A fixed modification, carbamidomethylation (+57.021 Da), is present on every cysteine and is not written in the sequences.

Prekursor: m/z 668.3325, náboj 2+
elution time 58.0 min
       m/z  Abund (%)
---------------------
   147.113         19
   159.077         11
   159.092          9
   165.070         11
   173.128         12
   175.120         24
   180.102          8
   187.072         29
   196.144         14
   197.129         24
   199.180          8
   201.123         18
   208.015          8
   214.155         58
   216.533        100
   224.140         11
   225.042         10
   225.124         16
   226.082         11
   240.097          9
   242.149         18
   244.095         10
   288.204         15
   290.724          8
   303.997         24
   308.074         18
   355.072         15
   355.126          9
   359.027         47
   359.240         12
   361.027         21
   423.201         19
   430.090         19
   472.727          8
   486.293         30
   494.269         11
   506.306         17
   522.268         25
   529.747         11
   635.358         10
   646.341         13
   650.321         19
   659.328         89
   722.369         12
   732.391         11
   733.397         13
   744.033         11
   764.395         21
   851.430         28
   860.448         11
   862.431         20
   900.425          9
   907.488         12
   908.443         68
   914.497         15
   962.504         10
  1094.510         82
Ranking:
1. QLGEGSEEFALR, probability 99%
Backbone bonds with an ion: 9 of 11; Observed mass: 1334.650 Da
Labelled peaks: 175.120 -> y1+ | 214.155 -> a2+ | 224.140 -> b2-H2O+ | 225.124 -> b2-NH3+ | 226.082 -> GEG-H2O internal | 242.149 -> b2+ | 244.095 -> GEG internal | 288.204 -> y2+ | 359.240 -> y3+ | 506.306 -> y4+ | 635.358 -> y5+ | 659.328 -> precursor-H2O++ | 764.395 -> y6+ | 851.430 -> y7+ | 908.443 -> y8+ | 1094.510 -> y10+

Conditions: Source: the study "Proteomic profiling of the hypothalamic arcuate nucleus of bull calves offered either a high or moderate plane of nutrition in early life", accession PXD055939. This sample is of Bos taurus origin. Experimental condition: material: hypothalamic arcuate nucleus. The proteins were cleaved with trypsin. Tandem mass spectra were obtained on Q Exactive HF by means of HCD fragmentation.